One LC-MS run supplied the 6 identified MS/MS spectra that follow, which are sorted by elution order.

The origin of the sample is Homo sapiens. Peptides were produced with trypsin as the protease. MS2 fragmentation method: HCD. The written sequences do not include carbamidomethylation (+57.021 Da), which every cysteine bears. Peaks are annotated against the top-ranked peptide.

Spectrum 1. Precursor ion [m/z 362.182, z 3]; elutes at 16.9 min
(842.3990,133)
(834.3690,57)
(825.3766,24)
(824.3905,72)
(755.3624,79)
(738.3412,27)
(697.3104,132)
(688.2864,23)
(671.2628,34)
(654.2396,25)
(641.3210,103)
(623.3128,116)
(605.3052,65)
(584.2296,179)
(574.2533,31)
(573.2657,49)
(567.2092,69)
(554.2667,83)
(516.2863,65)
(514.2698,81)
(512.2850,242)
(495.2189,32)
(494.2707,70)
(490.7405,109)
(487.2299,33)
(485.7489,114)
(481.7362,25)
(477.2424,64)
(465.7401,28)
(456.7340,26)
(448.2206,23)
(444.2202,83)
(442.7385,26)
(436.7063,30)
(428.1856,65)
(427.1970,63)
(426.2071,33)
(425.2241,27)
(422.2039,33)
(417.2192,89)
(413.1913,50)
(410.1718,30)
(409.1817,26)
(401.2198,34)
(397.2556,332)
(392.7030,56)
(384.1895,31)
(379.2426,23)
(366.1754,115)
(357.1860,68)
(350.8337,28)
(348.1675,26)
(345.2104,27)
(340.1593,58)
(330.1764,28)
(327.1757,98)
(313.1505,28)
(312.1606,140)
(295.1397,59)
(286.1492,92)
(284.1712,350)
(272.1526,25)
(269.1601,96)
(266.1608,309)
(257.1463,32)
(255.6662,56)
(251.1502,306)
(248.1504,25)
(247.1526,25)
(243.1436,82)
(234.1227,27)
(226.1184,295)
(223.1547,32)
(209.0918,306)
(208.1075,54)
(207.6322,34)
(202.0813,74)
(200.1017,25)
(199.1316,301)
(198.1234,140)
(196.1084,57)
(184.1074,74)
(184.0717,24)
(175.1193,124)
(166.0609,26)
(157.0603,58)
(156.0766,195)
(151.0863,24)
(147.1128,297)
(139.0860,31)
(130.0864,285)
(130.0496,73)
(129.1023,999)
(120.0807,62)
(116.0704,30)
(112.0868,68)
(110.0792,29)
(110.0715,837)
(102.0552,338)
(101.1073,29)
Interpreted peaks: 147.11: y1+, 284.17: y2+, 397.26: y3+, 199.13: y3++, 512.29: y4+, 641.32: y5+, 755.36: y6+, 842.40: y7+, 485.75: y8++, 243.14: b2+, 330.18: b3+, 444.22: b4+, 573.27: b5+, 688.29: b6+, 129.10: y1-H2O+, 130.09: y1-NH3+, 266.16: y2-H2O+, 379.24: y3-H2O+, 494.27: y4-H2O+, 623.31: y5-H2O+, 738.34: y6-NH3+, 824.39: y7-H2O+, 825.38: y7-NH3+, 413.19: y7-NH3++, 477.24: y8-NH3++, 226.12: b2-NH3+, 312.16: b3-H2O+, 313.15: b3-NH3+, 426.21: b4-H2O+, 427.20: b4-NH3+, 671.26: b6-NH3+, 184.07: int SN-H2O, 202.08: int SN, 223.15: int LH-CO, 251.15: int LH, 366.18: int DLH, 495.22: int EDLH, 101.11: K immonium, 102.06: E immonium, 110.07: H immonium
Possible peptides:
#1 NKSNEDLHK: high, 99%
Modified residues: none | Formula: C44H73N15O17 | Organism: Homo sapiens

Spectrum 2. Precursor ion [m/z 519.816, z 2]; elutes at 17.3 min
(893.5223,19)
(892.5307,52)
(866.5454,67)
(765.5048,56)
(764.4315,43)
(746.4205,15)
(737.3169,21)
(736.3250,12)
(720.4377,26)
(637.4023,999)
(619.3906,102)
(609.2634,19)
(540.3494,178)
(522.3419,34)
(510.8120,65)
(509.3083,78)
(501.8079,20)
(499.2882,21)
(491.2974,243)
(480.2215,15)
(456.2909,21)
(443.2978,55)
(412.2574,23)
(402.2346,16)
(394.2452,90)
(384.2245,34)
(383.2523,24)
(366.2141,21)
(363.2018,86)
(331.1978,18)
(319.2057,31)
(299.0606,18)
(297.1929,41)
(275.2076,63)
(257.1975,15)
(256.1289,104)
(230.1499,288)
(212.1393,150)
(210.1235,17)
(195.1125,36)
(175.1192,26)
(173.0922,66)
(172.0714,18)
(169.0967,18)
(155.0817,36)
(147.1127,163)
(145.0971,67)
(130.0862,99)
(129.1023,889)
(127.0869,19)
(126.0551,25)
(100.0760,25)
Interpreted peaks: 147.11: y1+, 275.21: y2+, 443.30: y4+, 540.35: y5+, 637.40: y6+, 319.21: y6++, 765.50: y7+, 383.25: y7++, 866.55: y8+, 173.09: b2+, 402.23: b4+, 499.29: b5+, 764.43: b8+, 892.53: b9+, 129.10: y1-H2O+, 130.09: y1-NH3+, 257.20: y2-H2O+, 155.08: b2-H2O+, 256.13: b3-H2O+, 384.22: b4-H2O+, 746.42: b8-H2O+, 145.10: a2+, 510.81: precursor-H2O++, 169.10: int PA, 195.11: int PP, 212.14: int TK-H2O, 230.15: int TK, 297.19: int PAK, 331.20: int TTK, 363.20: int PPPA, 394.25: int PPAK, 491.30: int PPPAK
Possible peptides:
#1 ATTKPPPAKK: high, 99%
Modified residues: none | Formula: C47H83N13O13 | Organism: Homo sapiens

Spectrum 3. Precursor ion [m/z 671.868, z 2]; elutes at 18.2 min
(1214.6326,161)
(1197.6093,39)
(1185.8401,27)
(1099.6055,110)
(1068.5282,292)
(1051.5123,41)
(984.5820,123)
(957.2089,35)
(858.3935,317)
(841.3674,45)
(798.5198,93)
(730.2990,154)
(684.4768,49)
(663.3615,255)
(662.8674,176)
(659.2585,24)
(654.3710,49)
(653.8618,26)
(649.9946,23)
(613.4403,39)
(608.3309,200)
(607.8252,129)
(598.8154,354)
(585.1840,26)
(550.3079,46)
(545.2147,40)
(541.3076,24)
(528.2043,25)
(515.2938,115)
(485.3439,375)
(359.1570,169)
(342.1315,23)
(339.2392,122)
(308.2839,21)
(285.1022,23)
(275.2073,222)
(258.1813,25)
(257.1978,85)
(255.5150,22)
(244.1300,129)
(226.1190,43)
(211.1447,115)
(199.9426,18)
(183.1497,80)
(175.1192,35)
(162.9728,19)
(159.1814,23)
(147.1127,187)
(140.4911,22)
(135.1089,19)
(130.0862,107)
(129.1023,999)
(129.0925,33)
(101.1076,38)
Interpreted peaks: 147.11: y1+, 275.21: y2+, 485.34: y4+, 613.44: y5+, 684.48: y6+, 798.52: y7+, 984.58: y9+, 1099.61: y10+, 550.31: y10++, 1214.63: y11+, 607.83: y11++, 244.13: b2+, 359.16: b3+, 545.21: b5+, 659.26: b6+, 730.30: b7+, 858.39: b8+, 1068.53: b10+, 598.82: b11++, 129.10: y1-H2O+, 130.09: y1-NH3+, 257.20: y2-H2O+, 258.18: y2-NH3+, 541.31: y10-H2O++, 1197.61: y11-NH3+, 226.12: b2-H2O+, 342.13: b3-NH3+, 841.37: b8-NH3+, 1051.51: b10-NH3+, 101.11: a1+, 662.87: precursor-H2O++, 663.36: precursor-NH3++, 183.15: int PI-CO, 211.14: int PI, 339.24: int KPI
Possible peptides:
#1 KDDGENAKPIKK: high, 99%
Modified residues: none | Formula: C57H99N17O20 | Organism: Homo sapiens

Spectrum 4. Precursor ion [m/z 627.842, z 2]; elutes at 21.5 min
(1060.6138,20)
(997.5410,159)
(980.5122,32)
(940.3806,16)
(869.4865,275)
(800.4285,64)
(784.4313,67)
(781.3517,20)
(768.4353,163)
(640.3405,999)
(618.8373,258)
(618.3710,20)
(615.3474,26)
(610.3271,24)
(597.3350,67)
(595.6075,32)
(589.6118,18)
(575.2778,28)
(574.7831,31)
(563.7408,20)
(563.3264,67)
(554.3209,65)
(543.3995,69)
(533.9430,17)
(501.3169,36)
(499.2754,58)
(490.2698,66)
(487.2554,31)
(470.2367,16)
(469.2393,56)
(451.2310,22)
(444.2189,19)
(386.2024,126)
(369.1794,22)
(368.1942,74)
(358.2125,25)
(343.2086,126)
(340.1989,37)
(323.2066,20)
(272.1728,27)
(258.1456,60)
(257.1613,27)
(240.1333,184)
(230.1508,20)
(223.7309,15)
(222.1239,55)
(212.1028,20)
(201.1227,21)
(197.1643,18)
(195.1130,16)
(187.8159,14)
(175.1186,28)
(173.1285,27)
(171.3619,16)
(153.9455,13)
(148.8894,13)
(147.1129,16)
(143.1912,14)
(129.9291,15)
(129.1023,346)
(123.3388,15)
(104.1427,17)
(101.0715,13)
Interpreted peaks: 175.12: y1+, 272.17: y2+, 343.21: y3+, 640.34: y6+, 768.44: y7+, 869.49: y8+, 997.54: y9+, 499.28: y9++, 563.33: y10++, 258.15: b2+, 386.20: b3+, 487.26: b4+, 615.35: b5+, 980.51: y9-NH3+, 490.27: y9-H2O++, 554.32: y10-H2O++, 240.13: b2-H2O+, 368.19: b3-H2O+, 369.18: b3-NH3+, 469.24: b4-H2O+, 597.34: b5-H2O+, 230.15: a2+, 358.21: a3+, 618.84: precursor-H2O++, 257.16: int KQ, 101.07: Q immonium
Possible peptides:
#1 EKQTKPAEAPR: high, 99%
Modified residues: none | Formula: C53H91N17O18 | Organism: Homo sapiens

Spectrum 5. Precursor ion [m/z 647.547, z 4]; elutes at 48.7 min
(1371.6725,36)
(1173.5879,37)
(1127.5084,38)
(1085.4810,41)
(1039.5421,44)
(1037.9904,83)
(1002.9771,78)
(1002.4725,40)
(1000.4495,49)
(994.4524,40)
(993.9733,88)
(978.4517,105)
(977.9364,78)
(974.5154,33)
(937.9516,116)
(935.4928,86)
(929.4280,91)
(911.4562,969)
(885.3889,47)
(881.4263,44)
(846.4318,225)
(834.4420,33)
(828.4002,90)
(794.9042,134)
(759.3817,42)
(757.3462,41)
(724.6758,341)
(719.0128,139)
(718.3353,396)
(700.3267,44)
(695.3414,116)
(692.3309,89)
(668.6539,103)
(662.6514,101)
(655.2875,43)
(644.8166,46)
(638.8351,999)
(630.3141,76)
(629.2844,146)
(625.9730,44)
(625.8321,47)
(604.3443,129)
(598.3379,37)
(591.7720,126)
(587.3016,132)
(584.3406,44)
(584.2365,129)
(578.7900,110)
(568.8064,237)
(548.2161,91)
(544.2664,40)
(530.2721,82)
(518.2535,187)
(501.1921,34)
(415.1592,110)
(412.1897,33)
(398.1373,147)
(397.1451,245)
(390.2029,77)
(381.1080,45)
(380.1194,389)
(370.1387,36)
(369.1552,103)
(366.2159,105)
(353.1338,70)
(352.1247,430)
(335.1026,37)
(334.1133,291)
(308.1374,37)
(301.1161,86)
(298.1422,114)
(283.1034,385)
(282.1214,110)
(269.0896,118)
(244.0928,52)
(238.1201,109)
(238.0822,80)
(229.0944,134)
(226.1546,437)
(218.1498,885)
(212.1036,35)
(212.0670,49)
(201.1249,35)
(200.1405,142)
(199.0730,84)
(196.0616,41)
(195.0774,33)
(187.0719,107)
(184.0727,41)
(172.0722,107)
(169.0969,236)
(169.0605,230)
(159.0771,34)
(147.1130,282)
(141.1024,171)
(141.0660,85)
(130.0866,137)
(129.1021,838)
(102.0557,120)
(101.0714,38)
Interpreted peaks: 147.11: y1+, 218.15: y2+, 390.20: y4+, 518.25: y6+, 718.34: y8+, 846.43: y9+, 1173.59: y12+, 587.30: y12++, 644.82: y13++, 695.34: y14++, 759.38: y15++, 794.90: y16++, 530.27: y16+++, 937.95: y19++, 1002.47: y20++, 668.65: y20+++, 1037.99: y21++, 692.33: y21+++, 724.68: y22+++, 187.07: b2+, 301.12: b3+, 415.16: b4+, 1127.51: b23++, 129.10: y1-H2O+, 130.09: y1-NH3+, 200.14: y2-H2O+, 201.12: y2-NH3+, 629.28: y7-H2O+, 700.33: y8-H2O+, 578.79: y12-NH3++, 1371.67: y14-H2O+, 929.43: y19-NH3++, 993.97: y20-NH3++, 169.06: b2-H2O+, 283.10: b3-H2O+, 397.15: b4-H2O+, 398.14: b4-NH3+, 102.06: a1+, 159.08: a2+, 244.09: int GDA, 298.14: int PAE, 584.24: int PAENGD, 101.07: Q immonium, 1002.98: y20++ M+1
Possible peptides:
#1 EGNNPAENGDAKTDQAQKAEGAGDAK via the M+1 peak: fairly high, 90%
Modified residues: none | Formula: C102H164N34O45 | Organism: Homo sapiens

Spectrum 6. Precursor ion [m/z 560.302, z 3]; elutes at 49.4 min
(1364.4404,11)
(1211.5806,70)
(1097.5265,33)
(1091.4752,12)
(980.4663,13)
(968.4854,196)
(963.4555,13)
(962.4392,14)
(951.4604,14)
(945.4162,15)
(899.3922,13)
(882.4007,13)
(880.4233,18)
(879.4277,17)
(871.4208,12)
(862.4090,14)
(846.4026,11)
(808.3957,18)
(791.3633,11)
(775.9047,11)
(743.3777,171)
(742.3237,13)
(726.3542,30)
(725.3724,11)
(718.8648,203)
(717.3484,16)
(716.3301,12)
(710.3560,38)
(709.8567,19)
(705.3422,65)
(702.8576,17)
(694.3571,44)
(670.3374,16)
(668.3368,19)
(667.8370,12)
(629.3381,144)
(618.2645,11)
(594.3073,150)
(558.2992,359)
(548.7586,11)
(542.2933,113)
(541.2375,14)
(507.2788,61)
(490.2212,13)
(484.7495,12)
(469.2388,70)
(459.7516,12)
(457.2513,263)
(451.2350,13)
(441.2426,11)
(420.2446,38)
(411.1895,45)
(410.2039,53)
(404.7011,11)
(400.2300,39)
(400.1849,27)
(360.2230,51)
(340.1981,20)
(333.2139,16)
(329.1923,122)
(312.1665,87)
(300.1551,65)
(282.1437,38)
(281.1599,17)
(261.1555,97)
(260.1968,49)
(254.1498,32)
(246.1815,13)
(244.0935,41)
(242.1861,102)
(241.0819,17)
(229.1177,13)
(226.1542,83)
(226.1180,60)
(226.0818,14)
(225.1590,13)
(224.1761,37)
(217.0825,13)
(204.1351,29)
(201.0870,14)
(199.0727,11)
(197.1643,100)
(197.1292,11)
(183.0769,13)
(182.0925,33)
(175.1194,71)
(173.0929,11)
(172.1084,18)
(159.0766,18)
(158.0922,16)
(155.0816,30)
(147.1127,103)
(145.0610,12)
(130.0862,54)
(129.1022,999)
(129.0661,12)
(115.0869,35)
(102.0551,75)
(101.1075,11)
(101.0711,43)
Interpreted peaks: 175.12: y1+, 329.19: y3+, 400.23: y4+, 457.25: y5+, 558.30: y6+, 629.34: y7+, 743.38: y8+, 968.49: y10+, 484.75: y10++, 1097.53: y11+, 1211.58: y12+, 670.34: y13++, 718.86: y14++, 242.19: b2+, 158.09: y1-NH3+, 312.17: y3-NH3+, 725.37: y8-H2O+, 726.35: y8-NH3+, 951.46: y10-NH3+, 709.86: y14-H2O++, 710.36: y14-NH3++, 224.18: b2-H2O+, 225.16: b2-NH3+, 459.75: b8-NH3++, 101.11: a1+, 226.12: int GAP, 340.20: int PKN, 469.24: int PKNE, 101.07: Q immonium, 102.06: E immonium
Possible peptides:
#1 KLPKNEPQNATGAPGR via the M+1 peak: fairly high, 90%
Modified residues: none | Formula: C71H120N24O23 | Organism: Homo sapiens